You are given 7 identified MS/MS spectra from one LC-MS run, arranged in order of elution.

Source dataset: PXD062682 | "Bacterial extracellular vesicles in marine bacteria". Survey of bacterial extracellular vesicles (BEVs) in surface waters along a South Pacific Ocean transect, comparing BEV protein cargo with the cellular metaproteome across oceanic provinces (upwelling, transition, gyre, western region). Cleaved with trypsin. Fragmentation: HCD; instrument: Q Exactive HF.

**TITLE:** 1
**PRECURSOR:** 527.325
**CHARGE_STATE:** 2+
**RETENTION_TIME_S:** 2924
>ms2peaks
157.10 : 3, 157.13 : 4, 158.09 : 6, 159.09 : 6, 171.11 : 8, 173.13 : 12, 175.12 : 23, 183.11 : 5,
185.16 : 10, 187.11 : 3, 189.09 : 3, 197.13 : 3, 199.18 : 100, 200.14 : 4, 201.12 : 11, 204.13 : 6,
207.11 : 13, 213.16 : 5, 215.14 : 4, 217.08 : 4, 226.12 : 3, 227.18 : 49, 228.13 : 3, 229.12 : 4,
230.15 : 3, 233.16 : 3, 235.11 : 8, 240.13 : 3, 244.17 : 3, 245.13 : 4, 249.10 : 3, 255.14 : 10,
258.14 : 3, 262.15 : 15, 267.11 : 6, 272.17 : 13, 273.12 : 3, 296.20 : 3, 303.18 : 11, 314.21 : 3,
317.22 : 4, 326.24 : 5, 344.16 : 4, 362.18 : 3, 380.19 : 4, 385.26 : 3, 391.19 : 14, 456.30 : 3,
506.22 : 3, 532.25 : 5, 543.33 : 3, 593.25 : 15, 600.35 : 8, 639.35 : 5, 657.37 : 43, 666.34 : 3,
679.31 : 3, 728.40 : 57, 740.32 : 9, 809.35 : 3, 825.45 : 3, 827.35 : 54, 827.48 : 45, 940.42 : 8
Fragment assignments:
175.12	y1
272.17	y2
385.26	y3
456.30	y4
543.33	y5
600.35	y6
657.37	y7
728.40	y8
827.48	y9
227.18	b2
326.24	b3
158.09	y1-NH3
255.14	y2-NH3
199.18	a2
171.11	internal VA
185.16	internal IV-CO
213.16	internal IV
228.13	internal VAG
273.12	internal AGGS
Proposed peptides:
  LIVAGGSAIPR, 0.99
Mods: none
Observed mass: 1052.635 Da

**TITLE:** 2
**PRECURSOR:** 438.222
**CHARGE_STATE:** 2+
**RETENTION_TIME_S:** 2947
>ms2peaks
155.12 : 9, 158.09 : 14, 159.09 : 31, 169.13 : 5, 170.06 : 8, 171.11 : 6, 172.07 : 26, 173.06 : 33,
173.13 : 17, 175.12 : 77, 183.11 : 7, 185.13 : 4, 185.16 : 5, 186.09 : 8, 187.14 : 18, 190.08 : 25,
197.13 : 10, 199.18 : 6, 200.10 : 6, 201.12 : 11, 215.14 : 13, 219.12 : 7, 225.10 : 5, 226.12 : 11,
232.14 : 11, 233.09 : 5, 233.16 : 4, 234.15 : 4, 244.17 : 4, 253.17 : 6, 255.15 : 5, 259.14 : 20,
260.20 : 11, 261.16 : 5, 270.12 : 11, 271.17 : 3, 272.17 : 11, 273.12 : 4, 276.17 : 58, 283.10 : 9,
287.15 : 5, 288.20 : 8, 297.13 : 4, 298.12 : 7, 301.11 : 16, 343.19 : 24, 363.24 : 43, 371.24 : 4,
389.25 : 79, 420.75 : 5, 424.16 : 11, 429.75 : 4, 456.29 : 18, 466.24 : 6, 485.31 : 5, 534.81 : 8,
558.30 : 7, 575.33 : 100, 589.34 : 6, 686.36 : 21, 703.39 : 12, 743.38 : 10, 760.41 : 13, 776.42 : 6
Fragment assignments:
175.12	y1
276.17	y2
389.25	y3
575.33	y4
760.41	y6
301.11	b3
158.09	y1-NH3
259.14	y2-NH3
371.24	y3-H2O
558.30	y4-NH3
743.38	y6-NH3
283.10	b3-H2O
273.12	a3
186.09	internal AN
187.14	internal LT-CO
197.13	internal LT-H2O
215.14	internal LT
159.09	imm(W)
Proposed peptides:
  DANWLTR, 0.85
Mods: none
Observed mass: 874.429 Da

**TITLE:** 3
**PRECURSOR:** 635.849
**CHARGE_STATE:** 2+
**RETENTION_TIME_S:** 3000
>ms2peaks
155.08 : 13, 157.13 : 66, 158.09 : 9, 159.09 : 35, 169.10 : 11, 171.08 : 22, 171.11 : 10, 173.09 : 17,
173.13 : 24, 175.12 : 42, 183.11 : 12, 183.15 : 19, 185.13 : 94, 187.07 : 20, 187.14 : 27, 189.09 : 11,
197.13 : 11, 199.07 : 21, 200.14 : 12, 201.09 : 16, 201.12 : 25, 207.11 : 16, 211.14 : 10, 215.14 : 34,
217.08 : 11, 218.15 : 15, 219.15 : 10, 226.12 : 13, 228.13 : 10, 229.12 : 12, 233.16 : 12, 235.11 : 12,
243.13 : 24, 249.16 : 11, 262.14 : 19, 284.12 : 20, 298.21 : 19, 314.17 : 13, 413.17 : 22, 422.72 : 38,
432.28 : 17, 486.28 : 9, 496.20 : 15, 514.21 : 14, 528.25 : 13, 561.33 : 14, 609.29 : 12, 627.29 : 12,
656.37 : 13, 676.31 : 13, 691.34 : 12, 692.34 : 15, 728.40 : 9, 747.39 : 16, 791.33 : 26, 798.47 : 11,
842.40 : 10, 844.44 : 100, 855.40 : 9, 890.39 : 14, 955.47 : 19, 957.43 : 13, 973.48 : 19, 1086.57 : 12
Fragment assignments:
218.15	y2
432.28	y4
561.33	y5
747.39	y7
844.44	y8
422.72	y8++
973.48	y9
1086.57	y10
185.13	b2
298.21	b3
200.14	y2-H2O
201.12	y2-NH3
955.47	y9-H2O
157.13	a2
284.12	internal PAD
314.17	internal AIE
413.17	internal EPAD
627.29	internal PADETL
Proposed peptides:
  IAIEPADETLAK, 0.95
Mods: none
Observed mass: 1269.683 Da

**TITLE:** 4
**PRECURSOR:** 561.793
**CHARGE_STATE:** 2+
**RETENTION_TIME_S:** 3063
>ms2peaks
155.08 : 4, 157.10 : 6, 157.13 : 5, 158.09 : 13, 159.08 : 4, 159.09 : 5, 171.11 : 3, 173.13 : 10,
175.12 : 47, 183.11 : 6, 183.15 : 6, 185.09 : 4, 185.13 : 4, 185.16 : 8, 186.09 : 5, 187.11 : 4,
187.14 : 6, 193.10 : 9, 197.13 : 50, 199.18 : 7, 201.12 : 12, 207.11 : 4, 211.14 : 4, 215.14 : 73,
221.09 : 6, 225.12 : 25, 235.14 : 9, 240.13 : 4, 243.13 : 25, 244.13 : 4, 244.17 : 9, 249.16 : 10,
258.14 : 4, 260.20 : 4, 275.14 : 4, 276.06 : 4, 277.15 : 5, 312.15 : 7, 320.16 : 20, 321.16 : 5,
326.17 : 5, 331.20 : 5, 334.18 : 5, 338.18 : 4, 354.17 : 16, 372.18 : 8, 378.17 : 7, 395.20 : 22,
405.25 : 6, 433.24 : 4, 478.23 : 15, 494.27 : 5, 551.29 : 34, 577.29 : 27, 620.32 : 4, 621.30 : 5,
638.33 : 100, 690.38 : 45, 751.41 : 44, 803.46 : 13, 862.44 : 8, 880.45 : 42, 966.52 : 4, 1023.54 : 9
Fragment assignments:
175.12	y1
338.18	y2
395.20	y3
494.27	y4
551.29	y5
638.33	y6
751.41	y7
880.45	y8
243.13	b2
372.18	b3
158.09	y1-NH3
321.16	y2-NH3
378.17	y3-NH3
620.32	y6-H2O
621.30	y6-NH3
862.44	y8-H2O
225.12	b2-H2O
354.17	b3-H2O
215.14	a2
157.10	internal GV
173.13	internal IS-CO
183.11	internal IS-H2O
193.10	internal GY-CO
201.12	internal IS
221.09	internal GY
240.13	internal ISG-H2O
258.14	internal ISG
320.16	internal VGY
Proposed peptides:
  ELEISGVGYR, 0.99
Mods: none
Observed mass: 1121.571 Da

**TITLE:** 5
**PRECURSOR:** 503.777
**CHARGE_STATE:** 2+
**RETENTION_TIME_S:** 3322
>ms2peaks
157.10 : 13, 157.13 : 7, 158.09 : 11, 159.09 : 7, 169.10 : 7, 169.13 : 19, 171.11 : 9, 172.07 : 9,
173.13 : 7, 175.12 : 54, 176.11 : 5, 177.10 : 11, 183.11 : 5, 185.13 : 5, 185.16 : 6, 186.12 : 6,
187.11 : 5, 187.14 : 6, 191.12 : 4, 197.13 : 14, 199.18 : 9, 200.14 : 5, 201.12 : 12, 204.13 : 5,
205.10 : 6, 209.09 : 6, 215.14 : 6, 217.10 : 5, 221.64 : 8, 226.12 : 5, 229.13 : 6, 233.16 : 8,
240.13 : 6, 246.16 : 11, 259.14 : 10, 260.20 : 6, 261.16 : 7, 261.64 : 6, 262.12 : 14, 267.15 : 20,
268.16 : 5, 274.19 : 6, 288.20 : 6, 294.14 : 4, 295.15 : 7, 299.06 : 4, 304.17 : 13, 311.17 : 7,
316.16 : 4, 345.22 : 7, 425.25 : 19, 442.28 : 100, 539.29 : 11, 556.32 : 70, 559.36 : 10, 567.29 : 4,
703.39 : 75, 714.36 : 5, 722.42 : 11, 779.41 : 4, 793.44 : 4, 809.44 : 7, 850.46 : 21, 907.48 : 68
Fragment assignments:
175.12	y1
246.16	y2
345.22	y3
442.28	y4
221.64	y4++
556.32	y5
703.39	y6
850.46	y7
907.48	y8
157.10	b2
304.17	b3
158.09	y1-NH3
425.25	y4-NH3
539.29	y5-NH3
169.13	internal PV-CO
171.11	internal VA
177.10	internal GF-CO
197.13	internal PV
205.10	internal GF
262.12	internal FN
267.15	internal FF-CO
268.16	internal PVA
295.15	internal FF
311.17	internal NPV
Proposed peptides:
  VGFFNPVAR, 0.99
Mods: none
Observed mass: 1005.539 Da

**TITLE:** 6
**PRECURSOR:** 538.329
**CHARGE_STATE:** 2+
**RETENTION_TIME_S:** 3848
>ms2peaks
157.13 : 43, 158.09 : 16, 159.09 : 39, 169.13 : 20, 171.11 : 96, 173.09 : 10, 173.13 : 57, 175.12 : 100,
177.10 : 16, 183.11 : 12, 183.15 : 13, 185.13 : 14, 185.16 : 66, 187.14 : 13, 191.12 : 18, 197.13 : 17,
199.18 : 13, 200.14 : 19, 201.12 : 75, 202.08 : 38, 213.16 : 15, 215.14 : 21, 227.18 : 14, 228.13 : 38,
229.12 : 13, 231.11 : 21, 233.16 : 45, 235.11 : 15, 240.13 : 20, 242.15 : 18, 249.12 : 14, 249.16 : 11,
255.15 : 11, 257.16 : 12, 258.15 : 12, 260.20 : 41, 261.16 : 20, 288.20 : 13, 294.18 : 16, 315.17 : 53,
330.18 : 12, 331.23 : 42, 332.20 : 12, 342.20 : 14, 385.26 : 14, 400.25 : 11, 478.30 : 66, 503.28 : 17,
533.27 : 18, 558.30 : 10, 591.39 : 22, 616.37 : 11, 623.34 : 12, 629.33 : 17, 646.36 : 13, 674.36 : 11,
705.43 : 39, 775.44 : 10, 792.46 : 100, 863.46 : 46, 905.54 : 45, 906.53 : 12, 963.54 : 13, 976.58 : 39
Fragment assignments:
260.20	y2
331.23	y3
478.30	y4
591.39	y5
705.43	y6
792.46	y7
905.54	y8
976.58	y9
171.11	b2
775.44	y7-NH3
315.17	internal LSN
332.20	internal IFA
Proposed peptides:
  VALSNIFALK, 0.99
Mods: none
Observed mass: 1074.643 Da

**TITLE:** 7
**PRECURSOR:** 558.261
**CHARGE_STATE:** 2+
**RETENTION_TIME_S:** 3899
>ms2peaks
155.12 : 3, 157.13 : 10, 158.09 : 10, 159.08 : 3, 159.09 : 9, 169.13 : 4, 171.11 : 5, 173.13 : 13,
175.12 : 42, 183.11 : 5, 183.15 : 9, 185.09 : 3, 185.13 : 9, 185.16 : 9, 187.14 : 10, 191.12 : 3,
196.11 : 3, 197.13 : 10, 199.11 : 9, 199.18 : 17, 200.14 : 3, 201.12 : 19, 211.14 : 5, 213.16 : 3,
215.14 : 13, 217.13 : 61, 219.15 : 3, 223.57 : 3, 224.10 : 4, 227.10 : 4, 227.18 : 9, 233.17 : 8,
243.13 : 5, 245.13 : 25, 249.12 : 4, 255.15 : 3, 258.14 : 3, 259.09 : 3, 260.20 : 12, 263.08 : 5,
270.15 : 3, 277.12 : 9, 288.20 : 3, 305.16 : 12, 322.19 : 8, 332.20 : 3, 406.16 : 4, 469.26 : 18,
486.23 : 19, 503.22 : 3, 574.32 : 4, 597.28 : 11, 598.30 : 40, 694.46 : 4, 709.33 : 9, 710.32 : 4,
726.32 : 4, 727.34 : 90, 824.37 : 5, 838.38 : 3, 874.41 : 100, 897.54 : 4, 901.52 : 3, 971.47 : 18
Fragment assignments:
175.12	y1
322.19	y2
469.26	y3
598.30	y4
727.34	y5
874.41	y6
971.47	y7
486.23	y7++
158.09	y1-NH3
305.16	y2-NH3
709.33	y5-H2O
710.32	y5-NH3
224.10	b3-H2O
185.09	internal SP
217.13	internal PF-CO
245.13	internal PF
249.12	internal FE-CO
259.09	internal EE
277.12	internal FE
406.16	internal FEE
503.22	internal PFEE
Proposed peptides:
  GSPFEEFFR, 0.99
Mods: none
Observed mass: 1114.507 Da